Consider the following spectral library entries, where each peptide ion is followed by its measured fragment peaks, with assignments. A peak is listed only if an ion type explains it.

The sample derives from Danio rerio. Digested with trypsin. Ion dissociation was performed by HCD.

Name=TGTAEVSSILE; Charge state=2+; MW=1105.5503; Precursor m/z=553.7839
            mz  Abundance [%]          label
============================================
       130.050             30        y1-H2O+
       148.061            100            y1+
       159.077              9            b2+
       201.124             11        int. SI
       229.119              7        int. EV
       261.145             59            y2+
       313.151              8        b4-H2O+
       442.195             14        b5-H2O+
       460.204             18            b5+
       541.262             14        b6-H2O+
       559.274             16            b6+
       628.294              9        b7-H2O+
       715.328             19        b8-H2O+
       733.339              7            b8+
       828.411             10        b9-H2O+
Confidence in the match: secure

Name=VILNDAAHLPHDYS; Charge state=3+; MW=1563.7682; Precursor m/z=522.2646
            mz  Abundance [%]          label
============================================
       185.165            100            a2+
       213.160             23            b2+
       228.135              7        int. LN
       230.079             13        int. ND
       235.120             15        int. PH
       251.103             15        y2-H2O+
       253.094              6        int. HD
       279.099              7        int. DY
       301.115             10       int. NDA
       343.162             15       int. LND
       350.148             16       int. PHD
       600.242              7        y5-H2O+
       618.254             46            y5+
       620.274              9          y11++
       676.816             11          y12++
       731.340              7            y6+
       868.399              9            y7+
       939.435              9            y8+
      1125.499              6           y10+
      1239.550              6           y11+
Confidence in the match: secure

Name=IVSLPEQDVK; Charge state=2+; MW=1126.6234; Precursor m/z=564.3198
            mz  Abundance [%]          label
============================================
       129.103             14        y1-H2O+
       147.113             10            y1+
       185.165             91            a2+
       213.160             33            b2+
       282.182             27        b3-H2O+
       300.193             16            b3+
       355.162             11       int. PEQ
       358.185              9           y6++
       470.189             34      int. PEQD
       489.267             10            y4+
       569.258             14     int. PEQDV
       698.336             11        y6-NH3+
       715.364            100            y6+
       915.481             67            y8+
Confidence in the match: secure